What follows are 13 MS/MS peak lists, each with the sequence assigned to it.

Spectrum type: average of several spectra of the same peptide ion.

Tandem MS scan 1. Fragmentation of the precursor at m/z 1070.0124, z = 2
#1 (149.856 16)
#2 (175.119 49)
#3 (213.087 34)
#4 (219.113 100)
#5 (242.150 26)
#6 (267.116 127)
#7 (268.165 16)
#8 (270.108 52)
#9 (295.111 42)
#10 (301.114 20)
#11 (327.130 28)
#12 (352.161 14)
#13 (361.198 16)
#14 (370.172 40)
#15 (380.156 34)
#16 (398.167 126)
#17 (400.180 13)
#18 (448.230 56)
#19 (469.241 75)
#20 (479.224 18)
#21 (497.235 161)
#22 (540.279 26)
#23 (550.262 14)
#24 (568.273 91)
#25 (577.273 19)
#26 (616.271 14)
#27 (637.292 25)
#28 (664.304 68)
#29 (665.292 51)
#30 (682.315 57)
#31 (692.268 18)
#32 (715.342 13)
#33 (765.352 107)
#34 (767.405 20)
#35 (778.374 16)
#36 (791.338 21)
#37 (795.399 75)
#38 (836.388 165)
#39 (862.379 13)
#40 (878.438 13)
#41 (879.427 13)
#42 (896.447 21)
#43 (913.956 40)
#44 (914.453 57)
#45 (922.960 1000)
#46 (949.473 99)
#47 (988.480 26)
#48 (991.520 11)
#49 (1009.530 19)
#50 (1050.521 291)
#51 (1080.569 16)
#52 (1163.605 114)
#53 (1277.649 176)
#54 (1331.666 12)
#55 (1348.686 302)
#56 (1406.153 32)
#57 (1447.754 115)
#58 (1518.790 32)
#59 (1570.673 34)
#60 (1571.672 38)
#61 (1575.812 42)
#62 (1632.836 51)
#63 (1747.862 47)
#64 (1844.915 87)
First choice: YMPN(deam)GGAVANITLATSESWR
Conf.: 99%
Could also be: -
Backbone bonds with an ion: 19 of 19 | Taxon: Escherichia coli
Ions assigned: y1 at 175.119, int PN(deam) at 213.087, int AVA at 242.150, a2 at 267.116, int PN(deam)G at 270.108, b2 at 295.111, int N(deam)GGA at 301.114, int PN(deam)GG at 327.130, y2 at 361.198, int PN(deam)GGA at 398.167, y3 at 448.230, int PN(deam)GGAV at 497.235, y4 at 577.273, y5 at 664.304, b7 at 692.268, y6 at 765.352, b8 at 791.338, y7 at 836.388, b9 at 862.379, y18-H2O^2 at 913.956, y18-NH3^2 at 914.453, y18^2 at 922.960, y8 at 949.473, y19^2 at 988.480, y9 at 1050.521, y10 at 1163.605, y11 at 1277.649, y12-NH3 at 1331.666, y12 at 1348.686, y13 at 1447.754, y14 at 1518.790, y15 at 1575.812, y16 at 1632.836, y17 at 1747.862, y18 at 1844.915

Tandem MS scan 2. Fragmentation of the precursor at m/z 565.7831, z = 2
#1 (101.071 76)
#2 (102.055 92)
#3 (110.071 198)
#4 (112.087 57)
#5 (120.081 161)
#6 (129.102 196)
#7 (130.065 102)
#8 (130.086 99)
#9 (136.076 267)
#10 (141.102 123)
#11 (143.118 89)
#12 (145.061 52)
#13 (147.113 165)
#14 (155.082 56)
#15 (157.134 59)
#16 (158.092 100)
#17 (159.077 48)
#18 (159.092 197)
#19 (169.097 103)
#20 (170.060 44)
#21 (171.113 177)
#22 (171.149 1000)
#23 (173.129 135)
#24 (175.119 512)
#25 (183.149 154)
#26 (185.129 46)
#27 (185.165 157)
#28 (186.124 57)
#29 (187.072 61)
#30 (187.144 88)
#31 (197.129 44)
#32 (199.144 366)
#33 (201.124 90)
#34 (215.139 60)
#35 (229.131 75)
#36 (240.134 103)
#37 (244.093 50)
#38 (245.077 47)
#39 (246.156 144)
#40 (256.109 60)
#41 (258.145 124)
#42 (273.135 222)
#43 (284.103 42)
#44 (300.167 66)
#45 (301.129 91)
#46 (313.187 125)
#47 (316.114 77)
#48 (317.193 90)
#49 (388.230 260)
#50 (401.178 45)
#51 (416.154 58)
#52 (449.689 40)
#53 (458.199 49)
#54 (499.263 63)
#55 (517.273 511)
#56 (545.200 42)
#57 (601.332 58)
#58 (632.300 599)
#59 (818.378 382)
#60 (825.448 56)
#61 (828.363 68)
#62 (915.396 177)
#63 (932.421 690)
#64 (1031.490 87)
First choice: VVNWDEAAAR
Conf.: 99%
Could also be: -
Backbone bonds with an ion: 9 of 9 | Taxon: Escherichia coli
Ions assigned: immonium E at 102.055, immonium R-NH3 at 112.087, y1-NH3 at 158.092, immonium W at 159.092, a2 at 171.149, y1 at 175.119, b2 at 199.144, y2-NH3 at 229.131, int DE at 245.077, y2 at 246.156, int NW-CO at 273.135, y3-NH3 at 300.167, int NW at 301.129, b3 at 313.187, int DEA at 316.114, y3 at 317.193, y4 at 388.230, y7-NH3^2 at 401.178, int NWD at 416.154, y8-NH3^2 at 458.199, b4 at 499.263, y5 at 517.273, int NWDE at 545.200, y6 at 632.300, y7 at 818.378, y8-NH3 at 915.396, y8 at 932.421, y9 at 1031.490

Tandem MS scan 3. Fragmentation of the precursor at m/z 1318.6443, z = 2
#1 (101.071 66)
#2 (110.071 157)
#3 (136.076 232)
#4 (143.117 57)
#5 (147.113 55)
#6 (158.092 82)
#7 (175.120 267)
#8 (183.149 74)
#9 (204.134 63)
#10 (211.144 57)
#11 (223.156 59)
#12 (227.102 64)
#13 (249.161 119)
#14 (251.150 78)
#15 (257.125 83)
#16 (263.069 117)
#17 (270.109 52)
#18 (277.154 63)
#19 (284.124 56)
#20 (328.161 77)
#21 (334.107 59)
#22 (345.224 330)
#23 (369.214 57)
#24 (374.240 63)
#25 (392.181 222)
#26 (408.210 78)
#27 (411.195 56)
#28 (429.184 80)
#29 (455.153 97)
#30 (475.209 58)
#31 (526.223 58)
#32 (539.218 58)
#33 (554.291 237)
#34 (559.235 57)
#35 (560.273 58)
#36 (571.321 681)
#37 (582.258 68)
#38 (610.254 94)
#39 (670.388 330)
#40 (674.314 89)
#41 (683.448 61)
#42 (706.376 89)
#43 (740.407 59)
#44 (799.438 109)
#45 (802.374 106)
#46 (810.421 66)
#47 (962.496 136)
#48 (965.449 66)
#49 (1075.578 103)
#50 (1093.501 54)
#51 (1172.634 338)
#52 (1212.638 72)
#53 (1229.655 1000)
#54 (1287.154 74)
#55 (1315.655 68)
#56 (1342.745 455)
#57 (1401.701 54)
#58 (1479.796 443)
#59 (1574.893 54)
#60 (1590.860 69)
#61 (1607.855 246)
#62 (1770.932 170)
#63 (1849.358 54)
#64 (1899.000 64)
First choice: YLDM(ox)AQQYQHLGPLYEVPEGLR
Conf.: 99%
Could also be: -
Backbone bonds with an ion: 18 of 21 | Taxon: Escherichia coli
Ions assigned: immonium Q at 101.071, immonium H at 110.071, immonium Y at 136.076, y1-NH3 at 158.092, y1 at 175.120, int PL-CO at 183.149, int PL at 211.144, int HL-CO at 223.156, int PE at 227.102, a2 at 249.161, int HL at 251.150, int QQ at 257.125, int DM(ox) at 263.069, b2 at 277.154, int PEG at 284.124, int AQQ at 328.161, int DM(ox)A at 334.107, y3 at 345.224, b3 at 392.181, int YQH at 429.184, b4 at 539.218, y5-NH3 at 554.291, y5 at 571.321, a5 at 582.258, b5 at 610.254, y6 at 670.388, b6-CH4SO at 674.314, y13^2 at 740.407, y7 at 799.438, b7-CH4SO at 802.374, y8 at 962.496, b8-CH4SO at 965.449, y9 at 1075.578, b9-CH4SO at 1093.501, y10 at 1172.634, y11-NH3 at 1212.638, y11 at 1229.655, y12 at 1342.745, y13 at 1479.796, y14 at 1607.855, y15 at 1770.932, y16 at 1899.000

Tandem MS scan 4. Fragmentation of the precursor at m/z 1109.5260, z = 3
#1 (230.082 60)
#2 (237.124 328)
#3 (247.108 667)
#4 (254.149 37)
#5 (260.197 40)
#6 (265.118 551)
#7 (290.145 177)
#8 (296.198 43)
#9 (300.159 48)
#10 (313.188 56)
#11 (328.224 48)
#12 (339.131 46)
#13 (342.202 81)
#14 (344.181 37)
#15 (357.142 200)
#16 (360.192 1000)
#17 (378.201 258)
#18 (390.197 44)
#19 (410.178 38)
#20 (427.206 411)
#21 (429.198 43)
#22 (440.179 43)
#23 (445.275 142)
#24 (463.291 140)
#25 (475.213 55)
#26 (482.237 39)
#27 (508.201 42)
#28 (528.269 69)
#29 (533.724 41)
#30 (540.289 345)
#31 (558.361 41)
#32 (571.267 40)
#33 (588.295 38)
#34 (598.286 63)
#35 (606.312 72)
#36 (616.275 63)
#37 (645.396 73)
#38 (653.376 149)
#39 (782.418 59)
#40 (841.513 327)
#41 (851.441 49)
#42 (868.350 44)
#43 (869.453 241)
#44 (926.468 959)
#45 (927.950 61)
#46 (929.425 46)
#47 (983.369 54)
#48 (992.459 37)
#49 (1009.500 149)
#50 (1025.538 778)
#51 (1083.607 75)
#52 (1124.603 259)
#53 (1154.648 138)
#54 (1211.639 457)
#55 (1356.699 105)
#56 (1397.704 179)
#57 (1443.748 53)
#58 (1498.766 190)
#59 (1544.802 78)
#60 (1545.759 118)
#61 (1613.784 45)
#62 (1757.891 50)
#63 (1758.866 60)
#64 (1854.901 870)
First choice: YTILDNGSFTSC(cam)LPGSDTWSVVGSEIIHDR
Conf.: 99%
Could also be: -
Backbone bonds with an ion: 17 of 29 | Taxon: Escherichia coli
Ions assigned: int DN at 230.082, a2 at 237.124, b2-H2O at 247.108, b2 at 265.118, y2 at 290.145, int TIL at 328.224, int ILD at 342.202, int PGSD at 357.142, b3-H2O at 360.192, b3 at 378.201, y3-NH3 at 410.178, y3 at 427.206, y4 at 540.289, b5-H2O at 588.295, b5 at 606.312, y5 at 653.376, y6 at 782.418, y7-H2O at 851.441, y7 at 869.453, y8 at 926.468, y17^2 at 927.950, y9 at 1025.538, y10 at 1124.603, y11 at 1211.639, y12 at 1397.704, y13 at 1498.766, y14 at 1613.784, y17 at 1854.901

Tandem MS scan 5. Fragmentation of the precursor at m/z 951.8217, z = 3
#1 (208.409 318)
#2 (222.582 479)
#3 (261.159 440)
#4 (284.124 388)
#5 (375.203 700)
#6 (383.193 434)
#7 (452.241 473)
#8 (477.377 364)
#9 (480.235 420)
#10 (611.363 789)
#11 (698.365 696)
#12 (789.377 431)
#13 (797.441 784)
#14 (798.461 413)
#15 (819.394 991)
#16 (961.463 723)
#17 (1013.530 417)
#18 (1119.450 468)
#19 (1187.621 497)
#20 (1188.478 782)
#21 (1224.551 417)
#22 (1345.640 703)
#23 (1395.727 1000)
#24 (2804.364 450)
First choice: VWGHPSPAEGLVDLPLIC(cam)DWPNRPK
Conf.: 90%
Could also be: -
Backbone bonds with an ion: 6 of 24 | Taxon: Escherichia coli
Ions assigned: a4 at 452.241, b4 at 480.235, y5 at 611.363, y11^2 at 698.365, y6 at 797.441, b9 at 961.463, y21^2 at 1187.621, b13 at 1345.640, y11 at 1395.727

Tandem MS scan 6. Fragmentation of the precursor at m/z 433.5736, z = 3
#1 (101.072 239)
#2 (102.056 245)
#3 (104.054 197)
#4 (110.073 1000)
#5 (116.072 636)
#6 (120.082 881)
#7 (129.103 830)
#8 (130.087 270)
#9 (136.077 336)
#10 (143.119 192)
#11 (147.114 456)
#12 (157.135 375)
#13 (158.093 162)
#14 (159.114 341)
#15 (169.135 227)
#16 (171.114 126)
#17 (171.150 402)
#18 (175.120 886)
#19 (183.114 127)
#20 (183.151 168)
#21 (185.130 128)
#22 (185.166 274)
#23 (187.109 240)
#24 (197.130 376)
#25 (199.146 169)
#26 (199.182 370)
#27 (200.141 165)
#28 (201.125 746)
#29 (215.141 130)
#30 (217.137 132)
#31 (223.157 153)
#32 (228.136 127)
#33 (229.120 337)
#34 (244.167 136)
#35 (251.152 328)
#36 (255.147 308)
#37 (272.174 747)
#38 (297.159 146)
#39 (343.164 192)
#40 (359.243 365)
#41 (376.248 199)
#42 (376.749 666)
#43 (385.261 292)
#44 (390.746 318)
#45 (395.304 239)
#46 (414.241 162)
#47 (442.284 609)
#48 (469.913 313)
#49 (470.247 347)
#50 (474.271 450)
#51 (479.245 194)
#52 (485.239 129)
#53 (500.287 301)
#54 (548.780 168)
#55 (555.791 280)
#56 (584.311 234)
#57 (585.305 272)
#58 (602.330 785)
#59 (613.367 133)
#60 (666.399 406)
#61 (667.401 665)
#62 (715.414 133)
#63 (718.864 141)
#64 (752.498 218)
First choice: VVAENALQDALR
Conf.: 99%
Could also be: -
Backbone bonds with an ion: 6 of 11 | Taxon: Escherichia coli
Ions assigned: immonium Q at 101.072, immonium E at 102.056, y1-NH3 at 158.093, a2 at 171.150, y1 at 175.120, b2 at 199.146, y3 at 359.243, y4 at 474.271, b6 at 584.311, y5-NH3 at 585.305, y5 at 602.330, y6 at 715.414

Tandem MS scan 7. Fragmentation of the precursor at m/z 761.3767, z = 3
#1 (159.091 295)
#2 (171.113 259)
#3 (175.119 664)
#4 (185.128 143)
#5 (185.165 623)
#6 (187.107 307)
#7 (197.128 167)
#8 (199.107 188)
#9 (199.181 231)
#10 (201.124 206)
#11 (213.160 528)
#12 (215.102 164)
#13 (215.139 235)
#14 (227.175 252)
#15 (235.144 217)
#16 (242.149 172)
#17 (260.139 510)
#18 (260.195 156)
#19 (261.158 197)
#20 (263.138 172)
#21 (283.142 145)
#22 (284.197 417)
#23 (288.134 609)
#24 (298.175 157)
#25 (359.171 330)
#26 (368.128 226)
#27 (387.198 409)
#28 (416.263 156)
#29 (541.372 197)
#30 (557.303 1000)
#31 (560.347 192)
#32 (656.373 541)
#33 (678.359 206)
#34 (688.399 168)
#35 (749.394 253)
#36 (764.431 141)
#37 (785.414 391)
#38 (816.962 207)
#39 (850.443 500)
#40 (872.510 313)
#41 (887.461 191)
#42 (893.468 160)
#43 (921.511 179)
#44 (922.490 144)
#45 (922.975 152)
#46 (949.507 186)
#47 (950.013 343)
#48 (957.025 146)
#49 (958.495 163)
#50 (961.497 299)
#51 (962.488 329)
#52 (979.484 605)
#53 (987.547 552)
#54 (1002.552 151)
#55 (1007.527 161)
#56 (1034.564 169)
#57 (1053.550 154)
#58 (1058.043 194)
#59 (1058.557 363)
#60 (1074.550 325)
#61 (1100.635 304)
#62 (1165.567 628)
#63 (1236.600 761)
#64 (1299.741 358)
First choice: YGM(ox)AAC(cam)AVDNLIDALQGKVEK
Conf.: 90%
Could also be: -
Backbone bonds with an ion: 7 of 20 | Taxon: Escherichia coli
Ions assigned: b3 at 368.128, y5 at 560.347, y6 at 688.399, y8 at 872.510, y17^2 at 922.490, y18-NH3^2 at 949.507, y18-NH3^2 iso1 at 950.013, y9 at 987.547, y10 at 1100.635

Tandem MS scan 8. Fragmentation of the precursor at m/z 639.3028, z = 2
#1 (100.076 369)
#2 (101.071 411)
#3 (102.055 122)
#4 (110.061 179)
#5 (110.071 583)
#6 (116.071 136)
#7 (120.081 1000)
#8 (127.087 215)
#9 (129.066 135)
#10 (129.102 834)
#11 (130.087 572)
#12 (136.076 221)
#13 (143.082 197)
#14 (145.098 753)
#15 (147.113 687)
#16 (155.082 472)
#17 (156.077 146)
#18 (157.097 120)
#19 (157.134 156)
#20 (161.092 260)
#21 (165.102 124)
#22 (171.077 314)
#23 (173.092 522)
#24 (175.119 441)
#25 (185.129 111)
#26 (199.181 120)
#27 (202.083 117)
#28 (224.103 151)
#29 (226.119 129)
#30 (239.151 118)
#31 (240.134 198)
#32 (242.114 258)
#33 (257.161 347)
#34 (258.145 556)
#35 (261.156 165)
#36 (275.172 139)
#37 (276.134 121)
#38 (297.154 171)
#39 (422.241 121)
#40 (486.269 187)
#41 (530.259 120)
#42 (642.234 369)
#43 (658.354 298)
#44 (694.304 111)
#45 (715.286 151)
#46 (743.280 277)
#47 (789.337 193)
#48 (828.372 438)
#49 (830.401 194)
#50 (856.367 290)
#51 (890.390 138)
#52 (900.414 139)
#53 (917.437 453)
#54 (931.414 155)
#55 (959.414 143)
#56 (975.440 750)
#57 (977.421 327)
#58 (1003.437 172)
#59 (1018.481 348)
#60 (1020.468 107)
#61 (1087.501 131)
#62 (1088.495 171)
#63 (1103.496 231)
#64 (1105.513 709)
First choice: ATSTSGDTLFQK with a sodium ion in place of a proton (+21.982 Da) (unlocalised)
Conf.: 99%
Could also be: -
Taxon: Escherichia coli
Ions assigned: immonium Q at 101.071, immonium F at 120.081, y1-H2O at 129.102, y1-NH3 at 130.087, a2 at 145.098, y1 at 147.113, b2-H2O at 155.082, b2 at 173.092, b3-H2O at 242.114, y2-H2O at 257.161, y2-NH3 at 258.145, int LF at 261.156, y2 at 275.172, int FQ at 276.134, y3 at 422.241, b7 at 642.234, a8 at 715.286, b8 at 743.280, a9 at 828.372, y7 at 830.401, b9 at 856.367, y8-NH3 at 900.414, y8 at 917.437, a10 at 975.440, b10 at 1003.437, y9 at 1018.481, y10-H2O at 1087.501, y10-NH3 at 1088.495, y10 at 1105.513

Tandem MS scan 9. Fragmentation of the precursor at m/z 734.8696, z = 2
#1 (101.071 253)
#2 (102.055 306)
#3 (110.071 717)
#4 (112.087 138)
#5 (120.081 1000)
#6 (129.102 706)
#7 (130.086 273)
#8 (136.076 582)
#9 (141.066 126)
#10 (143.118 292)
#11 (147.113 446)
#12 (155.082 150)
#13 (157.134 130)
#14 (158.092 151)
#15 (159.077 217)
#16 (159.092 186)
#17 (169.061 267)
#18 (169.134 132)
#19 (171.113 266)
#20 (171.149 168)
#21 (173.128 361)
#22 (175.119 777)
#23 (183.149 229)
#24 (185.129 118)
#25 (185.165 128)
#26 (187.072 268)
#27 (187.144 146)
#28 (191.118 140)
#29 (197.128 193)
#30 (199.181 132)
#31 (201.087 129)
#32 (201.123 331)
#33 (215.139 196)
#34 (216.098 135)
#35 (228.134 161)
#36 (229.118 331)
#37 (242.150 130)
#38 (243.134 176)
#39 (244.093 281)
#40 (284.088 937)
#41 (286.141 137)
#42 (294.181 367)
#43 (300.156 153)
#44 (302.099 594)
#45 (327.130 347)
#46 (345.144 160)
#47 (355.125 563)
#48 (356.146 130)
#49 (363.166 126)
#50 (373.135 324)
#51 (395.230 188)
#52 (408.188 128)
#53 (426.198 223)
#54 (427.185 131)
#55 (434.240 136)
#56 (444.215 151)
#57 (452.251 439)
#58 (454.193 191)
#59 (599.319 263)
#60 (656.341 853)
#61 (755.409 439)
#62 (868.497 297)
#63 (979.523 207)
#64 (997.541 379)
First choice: EGDAVQ(deam)LVGFGTFK
Conf.: 99%
Could also be: -
Backbone bonds with an ion: 12 of 13 | Taxon: Escherichia coli
Ions assigned: a1 at 102.055, immonium F at 120.081, y1-H2O at 129.102, y1-NH3 at 130.086, int AV-CO at 143.118, y1 at 147.113, a2 at 159.077, b2-H2O at 169.061, int AV at 171.113, b2 at 187.072, int VQ(deam)-CO at 201.123, int Q(deam)L-CO at 215.139, int VQ(deam) at 229.118, int Q(deam)L at 243.134, int GDA at 244.093, b3-H2O at 284.088, int DAV at 286.141, y2 at 294.181, int AVQ(deam) at 300.156, b3 at 302.099, a4 at 345.144, b4-H2O at 355.125, int GFGT at 363.166, b4 at 373.135, y3 at 395.230, y4-H2O at 434.240, y4 at 452.251, b5-H2O at 454.193, y5 at 599.319, y6 at 656.341, y7 at 755.409, y8 at 868.497, y9-H2O at 979.523, y9 at 997.541

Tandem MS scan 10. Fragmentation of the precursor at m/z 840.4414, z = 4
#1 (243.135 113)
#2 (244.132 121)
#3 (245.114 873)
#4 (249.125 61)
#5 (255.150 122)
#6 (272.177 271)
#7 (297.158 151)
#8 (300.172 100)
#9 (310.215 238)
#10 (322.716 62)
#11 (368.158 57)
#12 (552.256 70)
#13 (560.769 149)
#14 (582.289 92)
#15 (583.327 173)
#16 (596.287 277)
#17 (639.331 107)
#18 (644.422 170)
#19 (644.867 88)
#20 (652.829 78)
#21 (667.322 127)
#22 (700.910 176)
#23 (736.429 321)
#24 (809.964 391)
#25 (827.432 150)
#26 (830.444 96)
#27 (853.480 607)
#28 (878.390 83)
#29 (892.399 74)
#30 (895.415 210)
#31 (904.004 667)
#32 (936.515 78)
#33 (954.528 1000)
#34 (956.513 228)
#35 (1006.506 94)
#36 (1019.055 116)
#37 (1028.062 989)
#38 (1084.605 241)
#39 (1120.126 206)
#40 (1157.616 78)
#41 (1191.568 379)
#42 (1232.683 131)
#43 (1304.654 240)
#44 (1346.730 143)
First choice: WLETHPMPQALFTTSFALLQGVMDVTLRR
Conf.: 90%
Could also be: -
Backbone bonds with an ion: 13 of 28 | Taxon: Escherichia coli
Ions assigned: int LE at 243.135, int FT at 249.125, a2 at 272.177, int PQA at 297.158, b2 at 300.172, y5^2 at 322.716, int ETH at 368.158, b9-NH3^2 at 552.256, b9^2 at 560.769, b10^2 at 596.287, a5 at 639.331, y5 at 644.422, b11^2 at 652.829, b5 at 667.322, y12^2 at 700.910, y13^2 at 736.429, y14^2 at 809.964, y15^2 at 853.480, b7 at 895.415, y16^2 at 904.004, y17^2 at 954.528, y18-H2O^2 at 1019.055, y18^2 at 1028.062, y19^2 at 1084.605, y20^2 at 1120.126, y10-NH3 at 1157.616, b10 at 1191.568, y22^2 at 1232.683, b11 at 1304.654, y24^2 at 1346.730

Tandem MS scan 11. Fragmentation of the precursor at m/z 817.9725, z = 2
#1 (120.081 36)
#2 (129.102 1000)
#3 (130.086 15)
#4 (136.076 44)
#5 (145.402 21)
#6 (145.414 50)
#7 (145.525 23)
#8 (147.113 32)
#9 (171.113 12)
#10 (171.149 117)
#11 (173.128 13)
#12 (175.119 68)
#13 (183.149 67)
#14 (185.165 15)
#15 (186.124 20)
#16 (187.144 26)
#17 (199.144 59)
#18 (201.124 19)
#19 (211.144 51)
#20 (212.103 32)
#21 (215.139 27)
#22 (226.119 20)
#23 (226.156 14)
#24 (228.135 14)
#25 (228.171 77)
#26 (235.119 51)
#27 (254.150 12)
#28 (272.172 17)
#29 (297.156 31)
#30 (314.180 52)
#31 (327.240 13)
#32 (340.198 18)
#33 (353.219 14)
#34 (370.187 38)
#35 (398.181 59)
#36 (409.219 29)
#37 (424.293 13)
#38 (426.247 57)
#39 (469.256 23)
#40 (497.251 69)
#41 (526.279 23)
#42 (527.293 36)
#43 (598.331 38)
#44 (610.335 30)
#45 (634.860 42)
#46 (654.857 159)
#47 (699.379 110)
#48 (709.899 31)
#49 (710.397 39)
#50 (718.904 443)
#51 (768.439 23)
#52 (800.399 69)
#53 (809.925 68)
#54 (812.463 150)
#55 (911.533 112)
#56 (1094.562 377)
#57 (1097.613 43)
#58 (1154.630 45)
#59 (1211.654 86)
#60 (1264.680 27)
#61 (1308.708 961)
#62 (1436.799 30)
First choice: VVKPGGWVITATPGPR
Conf.: 99%
Could also be: -
Backbone bonds with an ion: 14 of 15 | Taxon: Escherichia coli
Ions assigned: a2 at 171.149, y1 at 175.119, int IT-CO at 187.144, b2 at 199.144, int PGG at 212.103, int IT at 215.139, int KP at 226.156, int VK at 228.171, y2 at 272.172, b3 at 327.240, int KPGG at 340.198, int PGGW at 398.181, y4-NH3 at 409.219, b4 at 424.293, y4 at 426.247, int PGGWV at 497.251, y5 at 527.293, y6 at 598.331, int PGGWVI at 610.335, y13^2 at 654.857, y7 at 699.379, y14-H2O^2 at 709.899, y14-NH3^2 at 710.397, y14^2 at 718.904, y15^2 at 768.439, y8 at 812.463, y9 at 911.533, y10 at 1097.613, y11 at 1154.630, y12 at 1211.654, y13 at 1308.708, y14 at 1436.799

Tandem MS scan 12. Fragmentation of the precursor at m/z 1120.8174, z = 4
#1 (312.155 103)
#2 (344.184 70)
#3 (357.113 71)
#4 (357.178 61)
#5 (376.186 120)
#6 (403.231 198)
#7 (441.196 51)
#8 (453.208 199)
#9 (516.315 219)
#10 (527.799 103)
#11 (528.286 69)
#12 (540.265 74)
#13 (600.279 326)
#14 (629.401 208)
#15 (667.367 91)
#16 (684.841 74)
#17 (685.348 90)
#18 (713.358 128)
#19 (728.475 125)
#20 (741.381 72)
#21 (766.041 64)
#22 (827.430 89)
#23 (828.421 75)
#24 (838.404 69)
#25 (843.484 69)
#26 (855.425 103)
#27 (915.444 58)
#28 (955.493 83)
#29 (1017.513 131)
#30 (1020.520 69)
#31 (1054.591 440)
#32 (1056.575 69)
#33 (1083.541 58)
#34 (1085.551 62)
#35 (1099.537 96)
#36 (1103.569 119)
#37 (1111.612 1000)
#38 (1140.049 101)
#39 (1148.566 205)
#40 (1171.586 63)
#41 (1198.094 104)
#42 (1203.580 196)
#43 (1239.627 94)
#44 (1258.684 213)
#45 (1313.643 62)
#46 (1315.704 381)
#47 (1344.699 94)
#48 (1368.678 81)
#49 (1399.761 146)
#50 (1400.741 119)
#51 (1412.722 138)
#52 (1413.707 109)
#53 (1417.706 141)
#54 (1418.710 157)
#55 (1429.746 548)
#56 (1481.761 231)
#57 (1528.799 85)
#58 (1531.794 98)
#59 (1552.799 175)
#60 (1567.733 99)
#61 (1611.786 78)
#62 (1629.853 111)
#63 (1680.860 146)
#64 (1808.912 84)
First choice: VVEEANNVDIREIAQQTEQEVVEVETVNGFGPNDVILDIR
Conf.: 99%
Could also be: -
Backbone bonds with an ion: 23 of 39 | Taxon: Escherichia coli
Ions assigned: int QEV at 357.178, y3 at 403.231, y4 at 516.315, y9^2 at 527.799, y5 at 629.401, b12^2 at 684.841, b12^2 iso1 at 685.348, y6 at 728.475, b13^2 at 741.381, a8 at 827.430, a8 iso1 at 828.421, b8-NH3 at 838.404, y7 at 843.484, b8 at 855.425, b17^2 at 955.493, y9 at 1054.591, b10 at 1083.541, y10 at 1111.612, b20-NH3^2 at 1140.049, b20^2 at 1148.566, b21^2 at 1198.094, b11 at 1239.627, y11 at 1258.684, y12 at 1315.704, b12 at 1368.678, y13-NH3 at 1412.722, y13-NH3 iso1 at 1413.707, b25-NH3^2 at 1417.706, y13 at 1429.746, b13 at 1481.761, y14 at 1528.799, b14 at 1552.799, b29^2 at 1611.786, y15 at 1629.853, b15 at 1680.860, b16 at 1808.912

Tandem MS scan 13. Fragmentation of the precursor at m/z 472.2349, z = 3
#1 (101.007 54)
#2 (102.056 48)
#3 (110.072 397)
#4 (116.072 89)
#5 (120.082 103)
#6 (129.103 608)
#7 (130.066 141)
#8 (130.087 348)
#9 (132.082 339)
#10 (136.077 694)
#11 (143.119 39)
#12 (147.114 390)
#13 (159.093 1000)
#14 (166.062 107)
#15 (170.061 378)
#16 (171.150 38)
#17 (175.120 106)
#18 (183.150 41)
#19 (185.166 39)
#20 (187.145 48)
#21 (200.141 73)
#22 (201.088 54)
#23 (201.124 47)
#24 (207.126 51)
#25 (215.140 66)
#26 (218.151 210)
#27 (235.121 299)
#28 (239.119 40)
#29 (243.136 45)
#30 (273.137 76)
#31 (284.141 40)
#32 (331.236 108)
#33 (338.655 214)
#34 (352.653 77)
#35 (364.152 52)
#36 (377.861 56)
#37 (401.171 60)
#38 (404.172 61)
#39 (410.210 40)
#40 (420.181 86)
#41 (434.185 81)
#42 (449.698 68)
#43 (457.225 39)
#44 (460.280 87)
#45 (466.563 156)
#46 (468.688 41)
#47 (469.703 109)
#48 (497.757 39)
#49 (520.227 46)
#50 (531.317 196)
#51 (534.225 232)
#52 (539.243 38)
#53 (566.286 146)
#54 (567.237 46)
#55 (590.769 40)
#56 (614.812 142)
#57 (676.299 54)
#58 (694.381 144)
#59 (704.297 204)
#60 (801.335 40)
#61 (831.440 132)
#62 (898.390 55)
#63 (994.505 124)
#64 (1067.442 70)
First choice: WPHYHYAELAK
Conf.: 99%
Could also be: -
Backbone bonds with an ion: 10 of 10 | Taxon: Escherichia coli
Ions assigned: immonium E at 102.056, immonium H at 110.072, y1-H2O at 129.103, y1-NH3 at 130.087, immonium Y at 136.077, y1 at 147.114, immonium W at 159.093, y2-H2O at 200.141, int AE at 201.088, y2-NH3 at 201.124, int PH-CO at 207.126, int EL-CO at 215.140, y2 at 218.151, int PH at 235.121, int EL at 243.136, b2 at 284.141, y3 at 331.236, int YAE at 364.152, y9^3 at 377.861, y10^3 at 410.210, y4 at 460.280, precursor-NH3^3 at 466.563, y8^2 at 497.757, y5 at 531.317, y9^2 at 566.286, y10^2 at 614.812, y6 at 694.381, y7 at 831.440, y8 at 994.505

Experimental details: The sample was obtained from Escherichia coli. Note that fragmentation was by HCD.